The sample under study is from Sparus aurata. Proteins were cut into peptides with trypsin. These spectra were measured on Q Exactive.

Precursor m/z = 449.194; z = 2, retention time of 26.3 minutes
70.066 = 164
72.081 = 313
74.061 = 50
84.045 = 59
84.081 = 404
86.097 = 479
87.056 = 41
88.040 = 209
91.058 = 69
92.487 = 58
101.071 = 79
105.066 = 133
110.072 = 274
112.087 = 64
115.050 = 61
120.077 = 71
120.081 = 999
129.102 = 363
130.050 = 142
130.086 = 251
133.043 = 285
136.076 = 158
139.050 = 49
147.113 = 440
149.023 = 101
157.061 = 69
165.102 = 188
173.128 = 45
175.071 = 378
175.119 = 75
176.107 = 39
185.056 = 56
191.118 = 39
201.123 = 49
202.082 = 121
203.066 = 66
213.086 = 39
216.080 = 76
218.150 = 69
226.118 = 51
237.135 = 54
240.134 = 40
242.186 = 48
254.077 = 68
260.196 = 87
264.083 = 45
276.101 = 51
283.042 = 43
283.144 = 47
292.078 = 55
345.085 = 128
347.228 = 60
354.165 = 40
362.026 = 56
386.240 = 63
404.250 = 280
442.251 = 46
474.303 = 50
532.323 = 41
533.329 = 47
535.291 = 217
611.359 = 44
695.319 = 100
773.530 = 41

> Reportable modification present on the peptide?
Yes, it bears carbamidomethylation on C3.

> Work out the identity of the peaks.
y1 (147.113), y2 (260.196), y3 (347.228), y4 (404.250), y5 (535.291), y6 (695.319), b2 (203.066), y1-H2O (129.102), y1-NH3 (130.086), y2-H2O (242.186), y4-H2O (386.240), b2-H2O (185.056), b3-H2O (345.085), a1 (88.040), a2 (175.071), int MGS (276.101), immonium K-NH3 (84.081), immonium L/I (86.097), immonium C(cam) (133.043)

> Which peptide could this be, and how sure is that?
* DSC[Carbamidomethyl]MGSLK | firm, 99%

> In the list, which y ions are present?
y1, y2, y3, y4, y5 and y6.

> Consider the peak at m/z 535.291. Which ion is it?
The ion y5 accounts for m/z 535.291: the last 5 residues (MGSLK), charge 1+.